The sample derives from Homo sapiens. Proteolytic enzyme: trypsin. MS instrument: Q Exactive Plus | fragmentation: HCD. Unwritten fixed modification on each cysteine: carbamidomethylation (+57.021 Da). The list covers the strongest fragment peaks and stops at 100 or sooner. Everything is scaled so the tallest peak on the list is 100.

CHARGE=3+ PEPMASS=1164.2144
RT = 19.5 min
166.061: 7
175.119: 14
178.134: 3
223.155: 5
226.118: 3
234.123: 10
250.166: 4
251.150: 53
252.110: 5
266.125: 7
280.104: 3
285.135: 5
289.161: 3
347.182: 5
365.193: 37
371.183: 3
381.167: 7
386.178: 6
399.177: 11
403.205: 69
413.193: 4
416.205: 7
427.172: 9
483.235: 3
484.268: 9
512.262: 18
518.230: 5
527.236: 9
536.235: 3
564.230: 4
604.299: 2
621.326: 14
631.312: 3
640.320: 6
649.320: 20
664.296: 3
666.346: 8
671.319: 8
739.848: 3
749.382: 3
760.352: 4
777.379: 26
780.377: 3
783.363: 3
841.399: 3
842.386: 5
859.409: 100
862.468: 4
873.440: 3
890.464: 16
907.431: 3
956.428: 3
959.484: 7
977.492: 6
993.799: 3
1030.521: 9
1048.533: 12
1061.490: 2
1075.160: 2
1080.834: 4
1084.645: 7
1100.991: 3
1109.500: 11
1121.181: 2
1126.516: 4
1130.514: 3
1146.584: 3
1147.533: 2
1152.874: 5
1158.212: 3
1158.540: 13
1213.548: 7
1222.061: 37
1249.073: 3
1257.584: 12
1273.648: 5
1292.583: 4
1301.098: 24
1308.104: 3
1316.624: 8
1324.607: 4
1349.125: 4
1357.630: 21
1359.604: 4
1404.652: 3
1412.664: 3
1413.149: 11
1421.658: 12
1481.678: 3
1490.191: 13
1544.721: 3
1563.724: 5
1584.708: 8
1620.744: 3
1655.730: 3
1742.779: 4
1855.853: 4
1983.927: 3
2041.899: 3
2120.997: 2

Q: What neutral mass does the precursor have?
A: Subtract 1.00728 from the m/z and multiply the result by 3: 3489.621 Da.

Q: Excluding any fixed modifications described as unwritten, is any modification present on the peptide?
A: Modifications to report: none.

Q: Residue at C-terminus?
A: Arginine, i.e. R.

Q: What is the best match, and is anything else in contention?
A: LHNFHQLSAPQPCFTFSHPNRDPMIDNNR
P(correct): 0.99

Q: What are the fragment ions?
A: y1 = 175.119 | a2 = 223.155 | internal-PQ = 226.118 | b2 = 251.150 | internal-HN = 252.110 | internal-HQ = 266.125 | internal-FH = 285.135 | y2 = 289.161 | b3-18 = 347.182 | b3 = 365.193 | y3-17 = 386.178 | internal-HNF = 399.177 | y3 = 403.205 | internal-FHQ = 413.193 | a4 = 484.268 | b4 = 512.262 | y4 = 518.230 | internal-NFHQ = 527.236 | internal-HNFH = 536.235 | a5 = 621.326 | y5 = 631.312 | b5 = 649.320 | y11(2+) = 671.319 | y12(2+) = 739.848 | a6 = 749.382 | b6-17 = 760.352 | b6 = 777.379 | y13(2+) = 783.363 | y7-18 = 841.399 | y7-17 = 842.386 | y7 = 859.409 | a7 = 862.468 | b7-17 = 873.440 | b7 = 890.464 | y15(2+) = 907.431 | y8-18 = 956.428 | b8-18 = 959.484 | b8 = 977.492 | b9-18 = 1030.521 | b9 = 1048.533 | y27(3+) = 1080.834 | y18-17(2+) = 1100.991 | y18(2+) = 1109.500 | y28(3+) = 1126.516 | parent-18(3+) = 1158.212 | parent-17(3+) = 1158.540 | y20-17(2+) = 1213.548 | y20(2+) = 1222.061 | y21(2+) = 1257.584 | b11 = 1273.648 | y22-17(2+) = 1292.583 | y22(2+) = 1301.098 | b22-17(2+) = 1308.104 | b22(2+) = 1316.624 | y11-17 = 1324.607 | y23-17(2+) = 1349.125 | y23(2+) = 1357.630 | y24-18(2+) = 1412.664 | y24-17(2+) = 1413.149 | y24(2+) = 1421.658 | y25-17(2+) = 1481.678 | y25(2+) = 1490.191 | b26(2+) = 1544.721 | y26(2+) = 1563.724 | y27(2+) = 1620.744